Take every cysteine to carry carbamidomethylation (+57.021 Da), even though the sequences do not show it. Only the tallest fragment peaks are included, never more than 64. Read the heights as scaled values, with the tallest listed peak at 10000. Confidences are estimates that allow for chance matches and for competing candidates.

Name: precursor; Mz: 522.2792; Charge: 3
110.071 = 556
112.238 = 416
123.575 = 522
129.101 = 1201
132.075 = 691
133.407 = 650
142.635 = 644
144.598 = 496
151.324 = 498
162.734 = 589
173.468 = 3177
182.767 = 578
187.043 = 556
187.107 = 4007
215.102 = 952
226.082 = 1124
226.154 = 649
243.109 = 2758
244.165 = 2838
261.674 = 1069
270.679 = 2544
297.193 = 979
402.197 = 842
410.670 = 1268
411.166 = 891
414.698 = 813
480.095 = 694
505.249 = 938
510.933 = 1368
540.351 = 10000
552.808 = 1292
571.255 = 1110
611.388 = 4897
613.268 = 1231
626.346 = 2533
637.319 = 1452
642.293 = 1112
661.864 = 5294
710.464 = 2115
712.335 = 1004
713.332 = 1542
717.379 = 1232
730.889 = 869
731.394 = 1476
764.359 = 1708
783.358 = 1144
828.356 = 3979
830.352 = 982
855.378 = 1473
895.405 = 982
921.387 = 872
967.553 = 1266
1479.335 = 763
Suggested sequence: NQAFHQEVAPAKPK - 0.99
PTMs: none
Chemical formula: C70H109N21O20
Mass error: -0.0 ppm
Matched intensity: 48%
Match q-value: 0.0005
Species: Schizosaccharomyces japonicus
Neutral mass: 1563.816 Da
Labelled peaks: 110.071: imm. H; 129.101: y1-H2O; 226.082: b2-NH3; 226.154: y2-H2O; 243.109: b2; 244.165: y2; 270.679: y5²⁺; 297.193: int. PAK; 540.351: y5; 552.808: y10²⁺; 611.388: y6; 626.346: y11²⁺; 661.864: y12²⁺; 717.379: y13-NH3²⁺; 855.378: b7; 967.553: y9

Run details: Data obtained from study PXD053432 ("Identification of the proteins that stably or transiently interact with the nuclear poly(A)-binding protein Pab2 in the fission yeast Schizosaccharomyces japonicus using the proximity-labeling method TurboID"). The biological source of the sample is Schizosaccharomyces japonicus. Sample conditions: material: vegetative cells; genotype: parental strain (untagged); treatment: no bait (parental control); extract: streptavidin enrichment of biotinylated proteins. Proteins were subjected to digestion with trypsin. Measured on Orbitrap Fusion (HCD).